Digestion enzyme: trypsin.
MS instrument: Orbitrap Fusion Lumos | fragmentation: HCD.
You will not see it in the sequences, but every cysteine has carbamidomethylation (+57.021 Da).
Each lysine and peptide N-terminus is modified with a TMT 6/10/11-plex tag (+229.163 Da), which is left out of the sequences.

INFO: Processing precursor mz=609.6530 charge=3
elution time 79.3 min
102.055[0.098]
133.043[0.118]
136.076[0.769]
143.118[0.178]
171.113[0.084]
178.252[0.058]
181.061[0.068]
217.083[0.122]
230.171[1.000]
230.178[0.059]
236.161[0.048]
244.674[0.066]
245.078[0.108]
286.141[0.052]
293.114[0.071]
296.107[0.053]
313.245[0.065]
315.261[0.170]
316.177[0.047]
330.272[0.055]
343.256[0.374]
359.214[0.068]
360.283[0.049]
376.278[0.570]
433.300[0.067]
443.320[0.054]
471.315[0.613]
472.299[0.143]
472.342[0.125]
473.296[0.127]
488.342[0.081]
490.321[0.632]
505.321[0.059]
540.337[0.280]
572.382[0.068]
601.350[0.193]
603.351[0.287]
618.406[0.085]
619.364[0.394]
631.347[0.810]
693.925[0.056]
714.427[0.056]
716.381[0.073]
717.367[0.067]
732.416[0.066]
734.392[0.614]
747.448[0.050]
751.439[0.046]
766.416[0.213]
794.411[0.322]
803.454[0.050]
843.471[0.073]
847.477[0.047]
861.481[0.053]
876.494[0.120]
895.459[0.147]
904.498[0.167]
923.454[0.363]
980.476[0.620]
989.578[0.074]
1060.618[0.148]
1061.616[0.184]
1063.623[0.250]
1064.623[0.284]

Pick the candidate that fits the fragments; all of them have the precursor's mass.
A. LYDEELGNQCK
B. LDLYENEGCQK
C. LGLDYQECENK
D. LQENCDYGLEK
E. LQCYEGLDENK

Chosen: E (LQCYEGLDENK). In terms of matched b and y ions, the counts are 2 for A, 2 for B, 4 for C, 5 for D and 12 for E.

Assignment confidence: 99%
Peaks accounted for:
102.06,immonium E
133.04,immonium C(cam)
136.08,immonium Y
143.12,int GL-CO
171.11,int GL
217.08,int DE-CO
230.17,whole tag
245.08,int DE
286.14,int GLD
293.11,int YE
315.26,a1
343.26,b1
376.28,y1
443.32,a2
471.32,b2
473.30,y2-NH3
490.32,y2
601.35,y3-H2O
603.35,a3
619.36,y3
631.35,b3
716.38,y4-H2O
717.37,y4-NH3
734.39,y4
766.42,a4
794.41,b4
847.48,y5
895.46,a5
904.50,y6
923.45,b5
980.48,b6